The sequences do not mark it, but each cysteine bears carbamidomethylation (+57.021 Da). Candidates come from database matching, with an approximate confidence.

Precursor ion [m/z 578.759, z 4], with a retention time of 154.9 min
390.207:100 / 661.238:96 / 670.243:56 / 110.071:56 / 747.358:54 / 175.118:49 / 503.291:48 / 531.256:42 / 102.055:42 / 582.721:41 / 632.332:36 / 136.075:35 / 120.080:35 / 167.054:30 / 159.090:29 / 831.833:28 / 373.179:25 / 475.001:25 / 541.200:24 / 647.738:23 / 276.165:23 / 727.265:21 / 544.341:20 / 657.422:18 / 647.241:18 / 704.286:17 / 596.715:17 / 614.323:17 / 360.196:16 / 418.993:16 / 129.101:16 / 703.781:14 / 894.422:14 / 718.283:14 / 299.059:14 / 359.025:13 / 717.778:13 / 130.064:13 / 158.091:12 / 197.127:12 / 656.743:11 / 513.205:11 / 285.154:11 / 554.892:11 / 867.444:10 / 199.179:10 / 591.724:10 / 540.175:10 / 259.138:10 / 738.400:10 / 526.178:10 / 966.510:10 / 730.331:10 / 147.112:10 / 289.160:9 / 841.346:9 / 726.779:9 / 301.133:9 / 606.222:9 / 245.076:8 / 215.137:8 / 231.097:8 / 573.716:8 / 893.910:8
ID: EEYHADAGWIEIIDELNTR with a calcium ion in place of two protons (+37.947 Da) (unlocalised) 0.40
Precursor neutral mass: 2311.007 Da
Peak identities: a1 (102.055), immonium H (110.071), immonium Y (136.075), y1-NH3 (158.091), immonium W (159.090), y1 (175.118), a2 (231.097), internal DE (245.076), y2-NH3 (259.138), y2 (276.165), y3-NH3 (373.179), y3 (390.207), y4 (503.291), b9-H2O 2+ (540.175), b4-H2O (541.200), b10-H2O 2+ (596.715), y5-H2O (614.323), y5 (632.332), b11-H2O 2+ (661.238), b11 2+ (670.243), b12-H2O 2+ (717.778), b12-H2O 2+ iso1 (718.283), b12 2+ (726.779), y6-NH3 (730.331), y6 (747.358), b14-H2O 2+ (831.833)

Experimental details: The protease here was trypsin. Mass spectrometer Q Exactive, fragmentation HCD.